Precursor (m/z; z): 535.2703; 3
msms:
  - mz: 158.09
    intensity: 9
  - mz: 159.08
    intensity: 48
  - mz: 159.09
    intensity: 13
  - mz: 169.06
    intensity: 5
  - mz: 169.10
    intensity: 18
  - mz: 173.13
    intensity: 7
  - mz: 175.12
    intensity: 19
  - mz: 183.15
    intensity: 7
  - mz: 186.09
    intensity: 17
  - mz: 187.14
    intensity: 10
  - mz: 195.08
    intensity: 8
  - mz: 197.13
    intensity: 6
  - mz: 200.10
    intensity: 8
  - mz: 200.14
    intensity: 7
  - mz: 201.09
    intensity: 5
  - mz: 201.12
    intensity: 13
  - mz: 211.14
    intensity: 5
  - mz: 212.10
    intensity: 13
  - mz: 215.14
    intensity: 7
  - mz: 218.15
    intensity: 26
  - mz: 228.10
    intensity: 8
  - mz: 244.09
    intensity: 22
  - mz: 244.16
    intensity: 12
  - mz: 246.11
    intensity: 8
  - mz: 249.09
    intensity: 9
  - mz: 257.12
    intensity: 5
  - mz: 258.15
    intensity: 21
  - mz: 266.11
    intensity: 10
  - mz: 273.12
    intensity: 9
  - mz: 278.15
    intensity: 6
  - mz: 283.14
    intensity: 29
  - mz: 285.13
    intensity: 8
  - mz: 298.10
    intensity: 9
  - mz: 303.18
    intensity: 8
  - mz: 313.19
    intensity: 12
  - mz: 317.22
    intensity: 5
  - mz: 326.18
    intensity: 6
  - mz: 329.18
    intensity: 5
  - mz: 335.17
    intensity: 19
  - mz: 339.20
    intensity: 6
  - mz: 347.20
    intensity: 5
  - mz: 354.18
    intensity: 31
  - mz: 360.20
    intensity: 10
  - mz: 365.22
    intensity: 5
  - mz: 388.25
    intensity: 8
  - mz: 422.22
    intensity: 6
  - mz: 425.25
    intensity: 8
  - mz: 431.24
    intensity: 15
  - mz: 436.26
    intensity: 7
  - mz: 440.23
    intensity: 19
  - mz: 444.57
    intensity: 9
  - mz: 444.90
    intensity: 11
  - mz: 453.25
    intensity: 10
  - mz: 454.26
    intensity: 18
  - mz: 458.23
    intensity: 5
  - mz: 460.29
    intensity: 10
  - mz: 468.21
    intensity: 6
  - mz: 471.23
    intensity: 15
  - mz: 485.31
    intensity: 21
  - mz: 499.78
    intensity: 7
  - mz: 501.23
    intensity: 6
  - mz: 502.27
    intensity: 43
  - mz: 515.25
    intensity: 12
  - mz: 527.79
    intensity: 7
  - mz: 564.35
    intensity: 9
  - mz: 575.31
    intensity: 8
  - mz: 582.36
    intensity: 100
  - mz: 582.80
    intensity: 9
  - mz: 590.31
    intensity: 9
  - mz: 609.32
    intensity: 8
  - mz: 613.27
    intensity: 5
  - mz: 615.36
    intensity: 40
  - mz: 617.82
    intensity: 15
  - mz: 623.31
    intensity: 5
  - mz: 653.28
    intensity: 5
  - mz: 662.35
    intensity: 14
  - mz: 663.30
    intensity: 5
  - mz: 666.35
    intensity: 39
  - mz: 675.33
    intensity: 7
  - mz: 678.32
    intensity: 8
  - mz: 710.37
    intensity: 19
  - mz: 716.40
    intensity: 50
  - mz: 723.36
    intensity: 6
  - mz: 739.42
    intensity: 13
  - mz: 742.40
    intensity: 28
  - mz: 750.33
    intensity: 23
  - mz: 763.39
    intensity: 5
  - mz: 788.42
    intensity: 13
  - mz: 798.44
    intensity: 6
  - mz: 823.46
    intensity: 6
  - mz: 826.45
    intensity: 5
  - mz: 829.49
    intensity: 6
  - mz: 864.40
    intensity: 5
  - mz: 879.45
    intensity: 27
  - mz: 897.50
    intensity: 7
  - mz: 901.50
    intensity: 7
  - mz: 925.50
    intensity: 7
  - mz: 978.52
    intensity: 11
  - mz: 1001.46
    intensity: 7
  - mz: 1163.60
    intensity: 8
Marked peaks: {"y2+ +AK": 218.15, "y4+ +GL": 388.25, "y5+ +P": 485.31, "y6+ +P": 582.36, "y7+ +C[+57.0215]": 742.40, "y8+ +H": 879.45, "y8++": 440.23, "y9+ +V": 978.52, "y11+ +NA": 1163.60, "y12++ +A": 617.82, "y13++ +P": 666.35, "y13+++": 444.57, "y14++ +N": 723.36, "b2+ +SA": 159.08, "b3+ +N": 273.12, "y2-H2O+": 200.14, "y2-NH3+": 201.12, "internal ANA": 257.12, "internal ANP": 283.14, "internal PGLA": 339.20, "internal ANPA": 354.18, "internal PPGL": 365.22, "internal NAVH": 422.22, "internal PANAV": 453.25, "internal PANAVH": 590.31, "y13+++ isotope": 444.90}
Shortlist: {"SANPANAVHC[+57.0215]PPGLAK": "high"}
Molecular formula: C68H110N22O21S; Precursor mass error: -2.9 ppm; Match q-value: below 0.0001; Precursor neutral mass: 1602.789 Da; Order not fixed by the main ion series: S1-A2, N6-A7, G13-L14, A15-K16
Probably co-isolated: HFAAEGETTSDLATR, charge 3, m/z 535.92; its peaks: y1+ 175.12, b2+ 285.13, y3+ 347.20, y4+ 460.29, y5+ 575.31, b6+ 613.27, y6+ 662.35, y7+ 763.39

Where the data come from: The study covers Alteromonas macleodii and Ruegeria pomeroyi DSS-3. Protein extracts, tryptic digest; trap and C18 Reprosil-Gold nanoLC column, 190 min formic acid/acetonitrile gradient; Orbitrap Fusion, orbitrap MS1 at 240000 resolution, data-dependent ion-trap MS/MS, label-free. Sample conditions: strain: DSS-3; material: cells; medium: acetate. The sample was digested using trypsin. The mass spectrometer used for acquisition was Orbitrap Fusion.